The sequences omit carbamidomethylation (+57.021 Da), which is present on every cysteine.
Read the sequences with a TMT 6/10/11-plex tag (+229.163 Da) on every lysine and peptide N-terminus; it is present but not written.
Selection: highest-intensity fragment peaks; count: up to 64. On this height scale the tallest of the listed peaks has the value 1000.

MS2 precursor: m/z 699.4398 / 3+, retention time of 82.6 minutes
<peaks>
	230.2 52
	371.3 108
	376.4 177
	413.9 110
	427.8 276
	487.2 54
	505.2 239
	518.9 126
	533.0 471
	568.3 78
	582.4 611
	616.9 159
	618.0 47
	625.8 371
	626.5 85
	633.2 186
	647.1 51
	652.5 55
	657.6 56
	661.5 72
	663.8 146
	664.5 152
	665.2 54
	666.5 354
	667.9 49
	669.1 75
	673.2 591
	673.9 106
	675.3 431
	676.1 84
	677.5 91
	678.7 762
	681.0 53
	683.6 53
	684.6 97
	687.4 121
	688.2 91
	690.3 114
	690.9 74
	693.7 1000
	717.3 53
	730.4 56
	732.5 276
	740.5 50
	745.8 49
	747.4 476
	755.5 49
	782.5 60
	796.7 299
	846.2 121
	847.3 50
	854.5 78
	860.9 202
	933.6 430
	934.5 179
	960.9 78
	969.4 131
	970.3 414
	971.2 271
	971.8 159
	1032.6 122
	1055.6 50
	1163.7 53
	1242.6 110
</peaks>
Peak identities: 693.7 prec-H2O+++; 678.7 y10++; 582.4 b7++; 747.4 y4+; 533.0 b6++; 675.3 b9++; 933.6 y6+; 625.8 b8++; 666.5 b9-H2O++; 796.7 b11++; 427.8 b4++; 732.5 b10++; 505.2 y2+; 860.9 b12++; 633.2 y3+; 934.5 y6+ M+1; 376.4 y1+; 616.9 b8-H2O++; 1032.6 y7+; 1242.6 y9+; 371.3 b3++; 854.5 b4+; 730.4 y4-NH3+; 487.2 y2-H2O+; 1163.7 b7+
Top candidate: PGKLPLVSVNQEK
Match confidence: firm, 99%
Modified residues: only the fixed ones
Chemical formula: C87[13C]12H169N20[15N]3O25
Monoisotopic mass: 2095.2974 Da
Error: +0.1 ppm
Matched intensity: 64%
Bonds covered: 9 of 12
From protein: Calcium-activated potassium channel subunit alpha-1 (Kcnma1, Q08460)
Protein positions: 954-966
Protein's organism: Mus musculus
Measured neutral mass: 2095.298 Da
Order not fixed by the main ion series: P1-K3, P5-L6

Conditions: Biological source: Mus musculus. The protease here was trypsin. For these spectra the fragmentation method was CID. Fragment m/z values are accurate only to about 0.5.